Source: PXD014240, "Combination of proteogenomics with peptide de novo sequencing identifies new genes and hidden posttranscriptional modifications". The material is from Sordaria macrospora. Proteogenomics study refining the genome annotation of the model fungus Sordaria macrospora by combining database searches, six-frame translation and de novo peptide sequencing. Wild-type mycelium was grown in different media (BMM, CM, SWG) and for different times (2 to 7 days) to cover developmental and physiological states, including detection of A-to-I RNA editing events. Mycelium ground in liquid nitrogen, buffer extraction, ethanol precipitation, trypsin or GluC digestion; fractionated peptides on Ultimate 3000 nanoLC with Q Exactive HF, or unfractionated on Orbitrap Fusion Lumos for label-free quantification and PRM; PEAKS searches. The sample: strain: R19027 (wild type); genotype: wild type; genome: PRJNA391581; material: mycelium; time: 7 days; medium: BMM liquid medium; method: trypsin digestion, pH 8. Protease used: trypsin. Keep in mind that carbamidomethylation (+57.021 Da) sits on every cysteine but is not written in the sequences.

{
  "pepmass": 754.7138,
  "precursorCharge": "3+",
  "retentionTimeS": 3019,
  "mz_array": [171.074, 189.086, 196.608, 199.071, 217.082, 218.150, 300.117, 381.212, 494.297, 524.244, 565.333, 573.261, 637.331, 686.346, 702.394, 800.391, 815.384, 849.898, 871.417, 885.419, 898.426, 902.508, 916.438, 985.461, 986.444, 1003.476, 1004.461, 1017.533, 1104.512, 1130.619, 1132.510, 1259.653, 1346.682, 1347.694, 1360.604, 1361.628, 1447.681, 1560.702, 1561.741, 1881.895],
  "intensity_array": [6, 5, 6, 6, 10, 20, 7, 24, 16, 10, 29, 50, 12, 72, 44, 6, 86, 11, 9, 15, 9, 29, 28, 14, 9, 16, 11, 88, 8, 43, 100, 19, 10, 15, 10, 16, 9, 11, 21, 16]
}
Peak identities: y2 +AK 218.150, y3 +Y 381.212, y4 +L 494.297, y5 +A 565.333, y6 +H 702.394, y8 +SL 902.508, y9 +D 1017.533, y10 +I 1130.619, y11 +E 1259.653, y12 +S 1346.682, b5 573.261, b6 +L 686.346, b7 +E 815.384, b8 +T 916.438, b9 +S 1003.476, b10 +E 1132.510, b12 +ID 1360.604, b17 1881.895, b8-H2O 898.426, b9-H2O 985.461, b9-NH3 986.444, a10 1104.512, TS internal 189.086, ES-H2O internal 199.071, ES internal 217.082, y12 13C 1347.694
Top candidate: RAESELETSEIDSLHALYAK
Assignment confidence: 99%
Mods: none | Chemical formula: C97H156N26O36 | Precursor error: +0.9 ppm | Bonds covered: 13 of 19 | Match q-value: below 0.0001 | Protein match: diacylglycerol O-acyltransferase (SMACR_04324, A0A8S9A6D7) | Protein's organism: Sordaria macrospora | Neutral mass: 2261.120 Da